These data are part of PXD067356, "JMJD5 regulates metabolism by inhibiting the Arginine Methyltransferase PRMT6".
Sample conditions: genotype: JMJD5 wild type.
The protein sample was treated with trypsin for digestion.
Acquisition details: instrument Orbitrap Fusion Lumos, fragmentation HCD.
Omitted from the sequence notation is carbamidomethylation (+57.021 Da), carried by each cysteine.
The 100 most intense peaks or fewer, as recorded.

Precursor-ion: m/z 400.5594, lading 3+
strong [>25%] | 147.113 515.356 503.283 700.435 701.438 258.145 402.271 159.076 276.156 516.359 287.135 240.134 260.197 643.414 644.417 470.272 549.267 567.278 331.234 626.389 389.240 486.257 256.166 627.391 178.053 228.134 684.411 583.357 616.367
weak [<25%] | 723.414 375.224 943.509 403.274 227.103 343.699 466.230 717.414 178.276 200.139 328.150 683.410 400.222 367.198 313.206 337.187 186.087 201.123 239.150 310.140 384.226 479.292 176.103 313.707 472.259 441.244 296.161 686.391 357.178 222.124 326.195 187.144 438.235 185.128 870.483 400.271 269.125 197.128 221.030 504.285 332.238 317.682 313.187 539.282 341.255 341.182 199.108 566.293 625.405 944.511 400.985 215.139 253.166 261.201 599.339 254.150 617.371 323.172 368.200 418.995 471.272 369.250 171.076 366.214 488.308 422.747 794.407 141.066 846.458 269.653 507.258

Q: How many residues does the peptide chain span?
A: 10 residues in total.

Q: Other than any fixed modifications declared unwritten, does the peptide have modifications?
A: No modification to report.

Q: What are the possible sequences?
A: QKPETLNLEK, very high, 99%

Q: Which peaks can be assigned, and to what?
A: 147.113 [y1] | 276.156 [y2] | 389.240 [y3] | 503.283 [y4] | 616.367 [y5] | 717.414 [y6] | 846.458 [y7] | 943.509 [y8] | 472.259 [y8++] | 258.145 [y2-H2O] | 486.257 [y4-NH3] | 599.339 [y5-NH3] | 239.150 [b2-H2O] | 240.134 [b2-NH3] | 337.187 [b3-NH3] | 466.230 [b4-NH3] | 566.293 [b5-H2O] | 567.278 [b5-NH3] | 794.407 [b7-NH3] | 310.140 [internal PET-H2O] | 328.150 [internal PET] | 357.178 [internal NLE] | 504.285 [y4 isotope] | 617.371 [y5 isotope] | 944.511 [y8 isotope]
Likely also present: TGQLAAIK (2+), giving 159.076 [b2] | 260.197 [y2] | 287.135 [b3] | 331.234 [y3] | 400.222 [b4] | 402.271 [y4] | 515.356 [y5] | 643.414 [y6] | 700.435 [y7]